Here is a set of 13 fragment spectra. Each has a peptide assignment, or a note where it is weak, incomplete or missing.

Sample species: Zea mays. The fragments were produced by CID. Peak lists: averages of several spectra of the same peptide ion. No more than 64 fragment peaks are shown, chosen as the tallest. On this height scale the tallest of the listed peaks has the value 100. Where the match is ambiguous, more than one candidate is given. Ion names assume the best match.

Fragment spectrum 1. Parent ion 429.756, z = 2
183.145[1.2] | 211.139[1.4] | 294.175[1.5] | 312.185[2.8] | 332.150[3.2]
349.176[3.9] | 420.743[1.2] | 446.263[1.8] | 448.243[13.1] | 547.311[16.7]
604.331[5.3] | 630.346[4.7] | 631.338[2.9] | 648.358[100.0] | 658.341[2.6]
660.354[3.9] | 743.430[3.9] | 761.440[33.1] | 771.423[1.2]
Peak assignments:
ion	m/z
y3 +SSR	349.176
y4 +V	448.243
y5 +V	547.311
y6 +T	648.358
y7 +I	761.440
b2 +PI	211.139
b3 +T	312.185
y3-NH3	332.150
y6-H2O	630.346
y6-NH3	631.338
y7-H2O	743.430
b3-H2O	294.175
a2	183.145
parent-H2O++	420.743
Best match: PITVVSSR, confident
Intensity explained: 93% | Backbone bonds with an ion: 5 of 7

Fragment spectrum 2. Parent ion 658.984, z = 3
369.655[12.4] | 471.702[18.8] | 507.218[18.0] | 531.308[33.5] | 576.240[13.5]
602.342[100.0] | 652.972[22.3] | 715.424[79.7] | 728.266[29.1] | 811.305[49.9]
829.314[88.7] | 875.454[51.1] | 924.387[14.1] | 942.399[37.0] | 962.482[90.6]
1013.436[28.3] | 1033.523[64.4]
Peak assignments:
ion	m/z
y5	531.308
y6 +A	602.342
y7 +I	715.424
y8 +C[Carbamidomethyl]	875.454
y9 +S	962.482
y10 +A	1033.523
b7	728.266
b8 +T	829.314
b9 +L	942.399
b9++	471.702
b10 +A	1013.436
b10++	507.218
b8-H2O	811.305
b9-H2O	924.387
parent-H2O+++	652.972
Best match: NTHGTGC[Carbamidomethyl]TLASC[Carbamidomethyl]IAAELAK, fairly confident
Intensity explained: 97% | Backbone bonds with an ion: 8 of 18

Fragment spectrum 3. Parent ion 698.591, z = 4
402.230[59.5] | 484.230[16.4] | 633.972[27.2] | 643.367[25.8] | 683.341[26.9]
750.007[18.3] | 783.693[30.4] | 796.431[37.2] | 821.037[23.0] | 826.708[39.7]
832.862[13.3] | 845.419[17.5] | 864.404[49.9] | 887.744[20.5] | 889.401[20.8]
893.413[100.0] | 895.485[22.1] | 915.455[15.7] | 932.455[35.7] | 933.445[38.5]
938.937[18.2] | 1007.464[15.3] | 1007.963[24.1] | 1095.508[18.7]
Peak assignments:
ion	m/z
y4	402.230
y6 +LQ	643.367
y8 +SD	845.419
y9 +S	932.455
y10 +Y	1095.508
y15++	832.862
y16++ +L	889.401
y17++ +V	938.937
y18++ +H	1007.464
y20+++ +AY	750.007
y21+++ +T	783.693
y22+++ +E	826.708
y23+++ +L	864.404
y24+++ +S	893.413
b8	915.455
y9 isotope	933.445
y18++ isotope	1007.963
Best match: LSLETAYHVLDESTHYSSDLQPSAK, confident
Intensity explained: 76% | Backbone bonds with an ion: 14 of 24

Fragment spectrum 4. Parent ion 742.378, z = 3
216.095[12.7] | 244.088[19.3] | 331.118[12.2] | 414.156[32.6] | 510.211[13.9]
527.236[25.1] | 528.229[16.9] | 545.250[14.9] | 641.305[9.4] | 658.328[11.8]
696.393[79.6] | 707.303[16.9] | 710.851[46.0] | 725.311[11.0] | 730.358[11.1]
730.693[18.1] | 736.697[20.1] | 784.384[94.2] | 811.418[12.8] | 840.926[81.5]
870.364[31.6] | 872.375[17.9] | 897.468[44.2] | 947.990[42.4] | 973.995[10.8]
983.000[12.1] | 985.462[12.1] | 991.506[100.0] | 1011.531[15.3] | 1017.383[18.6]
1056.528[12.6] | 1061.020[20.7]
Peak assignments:
ion	m/z
y6	696.393
y7 +D	811.418
y9 +SL	1011.531
y13++	710.851
y14++ +F	784.384
y15++ +I	840.926
y16++ +L	897.468
y17++ +T	947.990
y18++ +S	991.506
b2 +NE	244.088
b3 +S	331.118
b5 +TL	545.250
b6 +I	658.328
y18-NH3++	983.000
b4-H2O	414.156
b5-H2O	527.236
b6-NH3	641.305
a2	216.095
parent-NH3+++	736.697
Best match: NESTLIFGSQHSLDPHTTIK, fairly confident
Intensity explained: 76% | Backbone bonds with an ion: 9 of 19

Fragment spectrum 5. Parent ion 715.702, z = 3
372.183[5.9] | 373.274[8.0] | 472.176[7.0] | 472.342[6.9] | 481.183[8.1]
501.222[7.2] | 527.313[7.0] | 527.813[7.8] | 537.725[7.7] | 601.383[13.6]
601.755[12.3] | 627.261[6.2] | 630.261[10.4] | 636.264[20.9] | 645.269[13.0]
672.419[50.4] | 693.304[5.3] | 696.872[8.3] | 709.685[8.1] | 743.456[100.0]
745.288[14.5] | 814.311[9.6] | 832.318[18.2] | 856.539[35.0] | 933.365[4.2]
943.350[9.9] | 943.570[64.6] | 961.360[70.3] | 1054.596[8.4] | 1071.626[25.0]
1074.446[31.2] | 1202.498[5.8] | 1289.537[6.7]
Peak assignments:
ion	m/z
y3 +LLK	373.274
y4 +V	472.342
y5 +E	601.383
y6 +A	672.419
y7 +A	743.456
y8 +L	856.539
y9 +S	943.570
y10 +Q	1071.626
b3 +NKE	372.183
b4 +E	501.222
b5 +E	630.261
b6 +D	745.288
b7 +S	832.318
b8 +E	961.360
b8++	481.183
b9 +L	1074.446
b9++	537.725
b10 +Q	1202.498
b10++	601.755
b11 +S	1289.537
b11++	645.269
y10-NH3	1054.596
y10-H2O++	527.313
b7-H2O	814.311
b8-H2O	943.350
b8-H2O++	472.176
b11-H2O++	636.264
b12-NH3++	693.304
a8	933.365
parent-H2O+++	709.685
y10-H2O++ isotope	527.813
Best match: NKEEEDSELQSLAAEVLLK, confident
Intensity explained: 98% | Backbone bonds with an ion: 14 of 18

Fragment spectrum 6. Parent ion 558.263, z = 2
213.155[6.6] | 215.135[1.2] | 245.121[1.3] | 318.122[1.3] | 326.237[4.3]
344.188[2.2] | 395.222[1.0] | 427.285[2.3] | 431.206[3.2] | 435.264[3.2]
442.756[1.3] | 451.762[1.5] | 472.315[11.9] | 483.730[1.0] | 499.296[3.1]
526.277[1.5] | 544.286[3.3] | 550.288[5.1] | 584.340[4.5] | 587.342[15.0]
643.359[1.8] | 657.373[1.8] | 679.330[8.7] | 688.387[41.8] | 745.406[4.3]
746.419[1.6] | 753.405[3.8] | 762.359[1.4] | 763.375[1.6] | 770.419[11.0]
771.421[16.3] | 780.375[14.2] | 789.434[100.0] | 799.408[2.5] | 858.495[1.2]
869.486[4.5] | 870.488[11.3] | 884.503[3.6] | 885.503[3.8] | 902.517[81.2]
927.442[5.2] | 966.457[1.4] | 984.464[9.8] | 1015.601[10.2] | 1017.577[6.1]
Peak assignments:
ion	m/z
y3 +FLR	435.264
y4 +D	550.288
y5 +E	679.330
y6 +T	780.375
y7 +F	927.442
y8 +G	984.464
y6-H2O	762.359
y8-H2O	966.457
y8-H2O++	483.730
b3-H2O	318.122
Best match: MGFTEDFLR, fairly confident
Intensity explained: 12% | Backbone bonds with an ion: 6 of 8

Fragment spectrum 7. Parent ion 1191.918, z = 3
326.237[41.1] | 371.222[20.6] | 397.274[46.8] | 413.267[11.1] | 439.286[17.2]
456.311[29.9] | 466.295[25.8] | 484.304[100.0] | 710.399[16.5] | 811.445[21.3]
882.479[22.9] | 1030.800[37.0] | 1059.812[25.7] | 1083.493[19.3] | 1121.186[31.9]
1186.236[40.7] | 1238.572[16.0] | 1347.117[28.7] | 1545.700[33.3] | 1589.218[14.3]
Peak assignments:
ion	m/z
y22++	1238.572
y28++	1545.700
y29++ +S	1589.218
y30+++ +A	1083.493
y31+++ +L	1121.186
b3 +LVL	326.237
b4 +A	397.274
b5 +S	484.304
b7 +PE	710.399
b8 +T	811.445
b9 +A	882.479
b5-H2O	466.295
a5	456.311
parent-NH3+++	1186.236
internal VLAS	371.222
Best match: LVLASPETATDGDYAAILGVVGHEYFHNWTGNR, tentative

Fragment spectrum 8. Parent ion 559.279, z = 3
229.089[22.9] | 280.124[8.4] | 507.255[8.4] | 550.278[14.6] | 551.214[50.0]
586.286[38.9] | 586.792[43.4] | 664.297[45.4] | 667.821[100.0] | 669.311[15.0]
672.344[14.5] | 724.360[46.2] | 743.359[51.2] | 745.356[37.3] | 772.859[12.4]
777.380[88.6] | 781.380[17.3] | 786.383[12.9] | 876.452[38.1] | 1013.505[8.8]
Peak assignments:
ion	m/z
y4	551.214
y5 +L	664.297
y6 +L	777.380
y7 +V	876.452
y8 +H	1013.505
y8++	507.255
y10++ +GT	586.286
y11++ +Y	667.821
y12++ +I	724.360
y13++ +N	781.380
b2 +NN	229.089
y10++ isotope	586.792
Best match: NNIYGTHVLLESC[Carbamidomethyl]R, confident
Intensity explained: 75% | Backbone bonds with an ion: 9 of 13

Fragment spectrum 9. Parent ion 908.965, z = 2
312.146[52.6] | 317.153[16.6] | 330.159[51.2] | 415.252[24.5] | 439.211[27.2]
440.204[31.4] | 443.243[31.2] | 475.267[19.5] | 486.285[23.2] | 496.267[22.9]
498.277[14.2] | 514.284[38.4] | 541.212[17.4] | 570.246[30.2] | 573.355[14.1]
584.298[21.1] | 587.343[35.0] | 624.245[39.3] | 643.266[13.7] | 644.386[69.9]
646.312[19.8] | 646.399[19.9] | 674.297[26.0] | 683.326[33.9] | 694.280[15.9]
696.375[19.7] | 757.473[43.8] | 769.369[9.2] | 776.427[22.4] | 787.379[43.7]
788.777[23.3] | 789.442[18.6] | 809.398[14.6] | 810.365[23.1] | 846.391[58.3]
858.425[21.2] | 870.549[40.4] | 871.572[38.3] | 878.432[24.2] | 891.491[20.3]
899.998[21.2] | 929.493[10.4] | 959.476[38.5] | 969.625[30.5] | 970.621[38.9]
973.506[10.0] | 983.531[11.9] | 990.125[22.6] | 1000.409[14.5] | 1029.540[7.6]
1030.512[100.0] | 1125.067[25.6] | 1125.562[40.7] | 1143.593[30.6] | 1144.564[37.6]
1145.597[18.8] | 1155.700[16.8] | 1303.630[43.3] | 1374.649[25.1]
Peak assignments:
ion	m/z
y3 +YEK	439.211
y4 +M	570.246
y5 +L	683.326
y6 +Y	846.391
y7 +L	959.476
y8 +A	1030.512
y9 +L	1143.593
y10 +C[Carbamidomethyl]	1303.630
y11 +A	1374.649
b3 +LSE	330.159
b4 +L	443.243
b5 +A	514.284
b6 +C[Carbamidomethyl]	674.297
b7 +L	787.379
b8 +A	858.425
y9-H2O	1125.562
b3-H2O	312.146
b5-H2O	496.267
b7-H2O	769.369
a4	415.252
a5	486.285
a6	646.312
Best match: LSELAC[Carbamidomethyl]LALYLMYEK, confident
Intensity explained: 47% | Backbone bonds with an ion: 10 of 14

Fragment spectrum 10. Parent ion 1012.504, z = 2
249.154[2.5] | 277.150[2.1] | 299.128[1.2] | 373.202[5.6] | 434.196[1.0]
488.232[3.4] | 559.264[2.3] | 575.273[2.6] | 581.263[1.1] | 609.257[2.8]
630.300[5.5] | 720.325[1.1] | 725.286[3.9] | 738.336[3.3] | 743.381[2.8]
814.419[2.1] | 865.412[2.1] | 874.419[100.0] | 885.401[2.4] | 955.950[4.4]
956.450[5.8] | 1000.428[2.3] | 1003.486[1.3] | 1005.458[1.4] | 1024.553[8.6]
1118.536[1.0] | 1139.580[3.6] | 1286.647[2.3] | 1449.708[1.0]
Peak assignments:
ion	m/z
y3 +PEK	373.202
y5 +AD	559.264
y6 +A	630.300
y7 +L	743.381
y8 +A	814.419
y10 +PL	1024.553
y11 +D	1139.580
y12 +F	1286.647
y13 +Y	1449.708
y17++	874.419
y18++ +Y	955.950
b2 +LY	277.150
b6	575.273
b7 +Y	738.336
b8 +F	885.401
b9 +D	1000.428
y17-H2O++	865.412
b7-H2O	720.325
a2	249.154
parent-H2O++	1003.486
internal PGGS	299.128
internal PGGSYF	609.257
y18++ isotope	956.450
Best match: LYPGGSYFDPLALAADPEK, confident
Intensity explained: 93% | Backbone bonds with an ion: 11 of 18

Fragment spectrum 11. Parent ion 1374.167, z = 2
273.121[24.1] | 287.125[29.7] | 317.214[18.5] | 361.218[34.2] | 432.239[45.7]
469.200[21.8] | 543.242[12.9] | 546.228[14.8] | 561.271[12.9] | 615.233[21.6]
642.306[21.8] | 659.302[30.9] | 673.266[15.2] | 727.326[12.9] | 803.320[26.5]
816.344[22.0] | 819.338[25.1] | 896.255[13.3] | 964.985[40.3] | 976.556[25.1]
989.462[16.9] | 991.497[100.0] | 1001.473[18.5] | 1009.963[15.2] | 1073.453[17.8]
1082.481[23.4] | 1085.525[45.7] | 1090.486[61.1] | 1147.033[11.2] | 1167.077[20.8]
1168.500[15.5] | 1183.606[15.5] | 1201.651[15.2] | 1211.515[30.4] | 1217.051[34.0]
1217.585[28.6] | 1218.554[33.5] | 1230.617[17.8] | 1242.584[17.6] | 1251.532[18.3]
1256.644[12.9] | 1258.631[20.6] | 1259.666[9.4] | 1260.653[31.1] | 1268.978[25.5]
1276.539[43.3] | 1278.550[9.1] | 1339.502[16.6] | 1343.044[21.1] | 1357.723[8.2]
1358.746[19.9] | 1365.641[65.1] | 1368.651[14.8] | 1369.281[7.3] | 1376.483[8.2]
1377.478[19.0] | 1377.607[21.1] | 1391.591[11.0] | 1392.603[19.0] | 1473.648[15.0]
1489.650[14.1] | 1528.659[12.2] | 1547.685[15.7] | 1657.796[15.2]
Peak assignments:
ion	m/z
y3 +AVK	317.214
y4 +D	432.239
y5 +E	561.271
y9	991.497
y11 +PL	1201.651
y12 +G	1258.631
y13 +V	1357.723
y16 +GEN	1657.796
y19++ +GLT	964.985
b5	546.228
b6 +L	659.302
b7 +C[Carbamidomethyl]	819.338
b9 +GL	989.462
b10 +T	1090.486
b12 +GE	1276.539
b14 +NV	1489.650
y11-H2O	1183.606
b15-H2O	1528.659
parent-NH3++	1365.641
Best match: MALDDLC[Carbamidomethyl]GLTGENVGPLPGYIEDAVK, confident
Intensity explained: 39% | Backbone bonds with an ion: 13 of 25

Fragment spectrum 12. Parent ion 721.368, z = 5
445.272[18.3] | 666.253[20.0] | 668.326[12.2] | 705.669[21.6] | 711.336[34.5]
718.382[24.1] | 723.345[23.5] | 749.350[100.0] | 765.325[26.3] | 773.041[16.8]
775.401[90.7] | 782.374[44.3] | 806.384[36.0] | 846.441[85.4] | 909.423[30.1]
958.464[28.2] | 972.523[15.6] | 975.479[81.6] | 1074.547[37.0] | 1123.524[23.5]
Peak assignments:
ion	m/z
y4	445.272
y6 +C[Carbamidomethyl]I	718.382
y7 +G	775.401
y8 +A	846.441
y9 +E	975.479
y10 +V	1074.547
b7	666.253
b8 +V	765.325
b19++	958.464
b20+++ +S	668.326
b21+++ +E	711.336
b22++ +N	1123.524
b22+++	749.350
b23+++ +V	782.374
Best match: MHGGGPEVVAGKPLDHAYVSENVALVEAGC[Carbamidomethyl]INLAK, fairly confident
Intensity explained: 81% | Backbone bonds with an ion: 13 of 34

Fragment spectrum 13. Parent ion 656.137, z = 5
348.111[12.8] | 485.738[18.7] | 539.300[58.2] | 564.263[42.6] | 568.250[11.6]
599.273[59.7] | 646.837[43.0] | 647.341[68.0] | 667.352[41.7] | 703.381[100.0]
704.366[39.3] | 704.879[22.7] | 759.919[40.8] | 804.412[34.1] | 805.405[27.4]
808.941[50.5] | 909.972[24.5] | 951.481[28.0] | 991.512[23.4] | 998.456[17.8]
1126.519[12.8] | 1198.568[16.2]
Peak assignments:
ion	m/z
y4	539.300
y6 +GA	667.352
y7 +H	804.412
y8 +F	951.481
y11++ +DLL	646.837
y12++ +L	703.381
y13++ +L	759.919
b8	998.456
b9 +Q	1126.519
b10++ +A	599.273
y11++ isotope	647.341
y7 isotope	805.405
Best match: NDWSRPEIQAVYDSPLLDLLFHGAQVHR, fairly confident
Intensity explained: 67% | Backbone bonds with an ion: 10 of 27